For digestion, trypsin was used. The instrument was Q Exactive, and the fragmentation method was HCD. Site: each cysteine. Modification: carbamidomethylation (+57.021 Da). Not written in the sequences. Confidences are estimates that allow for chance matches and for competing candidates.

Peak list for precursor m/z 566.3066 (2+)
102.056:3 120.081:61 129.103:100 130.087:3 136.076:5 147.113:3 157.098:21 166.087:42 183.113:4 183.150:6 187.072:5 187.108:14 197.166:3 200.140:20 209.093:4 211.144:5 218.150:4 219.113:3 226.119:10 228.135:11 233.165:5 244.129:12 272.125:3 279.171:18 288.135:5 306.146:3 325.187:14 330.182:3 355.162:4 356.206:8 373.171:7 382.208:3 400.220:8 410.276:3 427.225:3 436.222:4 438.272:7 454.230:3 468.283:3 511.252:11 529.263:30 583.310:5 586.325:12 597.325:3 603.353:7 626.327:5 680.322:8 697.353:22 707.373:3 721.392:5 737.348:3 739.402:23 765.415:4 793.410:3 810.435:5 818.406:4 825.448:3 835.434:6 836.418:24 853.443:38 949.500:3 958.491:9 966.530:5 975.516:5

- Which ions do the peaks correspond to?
  102.056 (imm. E), 120.081 (imm. F), 129.103 (a2), 157.098 (b2), 166.087 (y1), 183.150 (int. PL-CO), 200.140 (int. LN-CO), 211.144 (int. PL), 228.135 (int. LN), 244.129 (a3), 272.125 (b3), 279.171 (y2), 325.187 (int. PLN), 355.162 (int. DKE-H2O), 373.171 (int. DKE), 382.208 (b4-H2O), 400.220 (b4), 427.225 (b8(2+)), 438.272 (int. PLNL), 454.230 (int. EPLN), 468.283 (int. KEPL), 511.252 (b5-H2O), 529.263 (b5), 586.325 (y5-NH3), 603.353 (y5), 721.392 (b7-H2O), 739.402 (b7), 825.448 (a8), 835.434 (b8-H2O), 836.418 (b8-NH3), 853.443 (b8), 949.500 (b9-NH3), 958.491 (y8-NH3), 966.530 (b9), 975.516 (y8)

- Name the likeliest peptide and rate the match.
  GVDKEPLNLF
Estimated probability: 0.99

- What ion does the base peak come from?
  m/z 129.103 is due to a2, that is, the first 2 residues (GV), charge 1+, minus CO.

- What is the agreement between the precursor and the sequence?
  The mass error is +1.3 ppm, as the calculated m/z is 566.3059.

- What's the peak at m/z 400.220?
  mz=400.220; ion=b4; description=the first 4 residues (GVDK), charge 1+